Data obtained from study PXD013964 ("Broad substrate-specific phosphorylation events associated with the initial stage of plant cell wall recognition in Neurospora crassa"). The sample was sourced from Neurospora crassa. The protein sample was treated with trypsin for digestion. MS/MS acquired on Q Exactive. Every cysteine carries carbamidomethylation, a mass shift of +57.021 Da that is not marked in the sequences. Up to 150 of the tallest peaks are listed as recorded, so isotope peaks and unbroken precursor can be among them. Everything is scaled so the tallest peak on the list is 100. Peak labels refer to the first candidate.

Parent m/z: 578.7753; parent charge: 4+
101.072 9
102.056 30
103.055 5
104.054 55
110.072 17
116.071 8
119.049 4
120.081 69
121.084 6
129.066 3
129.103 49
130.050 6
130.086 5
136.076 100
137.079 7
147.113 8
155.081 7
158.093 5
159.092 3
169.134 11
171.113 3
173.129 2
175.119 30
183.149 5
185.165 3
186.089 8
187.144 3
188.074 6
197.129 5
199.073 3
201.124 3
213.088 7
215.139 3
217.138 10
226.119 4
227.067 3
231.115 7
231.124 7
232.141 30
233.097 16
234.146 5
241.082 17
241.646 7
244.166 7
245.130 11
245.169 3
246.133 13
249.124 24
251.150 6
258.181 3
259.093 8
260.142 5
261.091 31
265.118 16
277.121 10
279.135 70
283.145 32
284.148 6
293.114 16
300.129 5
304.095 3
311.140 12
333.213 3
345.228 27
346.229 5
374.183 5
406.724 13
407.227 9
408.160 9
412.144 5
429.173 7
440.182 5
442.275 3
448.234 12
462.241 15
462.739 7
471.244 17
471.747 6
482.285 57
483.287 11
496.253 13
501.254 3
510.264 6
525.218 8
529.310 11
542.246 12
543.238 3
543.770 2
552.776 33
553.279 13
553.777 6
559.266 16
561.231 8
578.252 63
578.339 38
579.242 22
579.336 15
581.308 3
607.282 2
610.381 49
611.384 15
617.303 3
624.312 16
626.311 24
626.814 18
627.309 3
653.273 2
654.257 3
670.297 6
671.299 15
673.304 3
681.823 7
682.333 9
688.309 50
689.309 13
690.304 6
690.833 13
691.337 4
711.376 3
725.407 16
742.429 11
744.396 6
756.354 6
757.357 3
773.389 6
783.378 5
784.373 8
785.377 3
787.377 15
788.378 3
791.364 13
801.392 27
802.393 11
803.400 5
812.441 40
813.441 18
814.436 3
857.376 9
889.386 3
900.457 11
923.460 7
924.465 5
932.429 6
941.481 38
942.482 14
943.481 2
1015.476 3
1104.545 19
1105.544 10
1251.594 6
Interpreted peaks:
  175.119 y1
  232.141 y2
  345.228 y3
  482.285 y4
  241.646 y4²⁺
  610.381 y5
  725.407 y6
  812.441 y7
  406.724 y7²⁺
  941.481 y8
  471.244 y8²⁺
  1104.545 y9
  552.776 y9²⁺
  626.311 y10²⁺
  690.833 y11²⁺
  756.354 y12²⁺
  260.142 b2
  374.183 b3
  559.266 b5
  688.309 b6
  801.392 b7
  932.429 b8
  158.093 y1-NH3
  462.241 y8-H2O²⁺
  543.770 y9-H2O²⁺
  617.303 y10-H2O²⁺
  681.823 y11-H2O²⁺
  542.246 b5-NH3
  670.297 b6-H2O
  783.378 b7-H2O
  784.373 b7-NH3
  171.113 int. LG
  186.089 int. GQ
  217.138 int. LM-CO
  233.097 int. ME-CO
  245.130 int. LM
  249.124 int. EF-CO
  251.150 int. HL
  261.091 int. ME
  265.118 int. YE-CO
  277.121 int. EF
  283.145 int. FY-CO
  293.114 int. YE
  300.129 int. NGQ
  311.140 int. FY
  408.160 int. MEF
  429.173 int. NGQE
  440.182 int. EFY
  101.072 immonium Q
  102.056 immonium E
  104.054 immonium M
  110.072 immonium H
  120.081 immonium F
  136.076 immonium Y
  121.084 immonium F iso1
  137.079 immonium Y iso1
  284.148 int. FY-CO iso1
  346.229 y3 iso1
  407.227 y7²⁺ iso1
  462.739 y8-H2O²⁺ iso1
  471.747 y8²⁺ iso1
  483.287 y4 iso1
  553.279 y9²⁺ iso1
  553.777 y9²⁺ iso2
  611.384 y5 iso1
  626.814 y10²⁺ iso1
  689.309 b6 iso1
  691.337 y11²⁺ iso1
  785.377 b7-NH3 iso1
  802.393 b7 iso1
  803.400 b7 iso2
  813.441 y7 iso1
  942.482 y8 iso1
  943.481 y8 iso2
  1105.544 y9 iso1
ID: KMNGQELMEFYESDKHLGR
Estimated confidence: 99%
Formula: C99H154N28O32S2
Calculated mass: 2311.0725 Da
Precursor mass error: -0.2 ppm
Bonds covered: 16 of 18
Protein: phenylalanine--tRNA ligase (NCU08888, Q1K6A2)
Position in protein: 182-200
Taxon: Neurospora crassa
Measured neutral mass: 2311.072 Da
Residues the ladder does not order: K1-M2, G4-Q5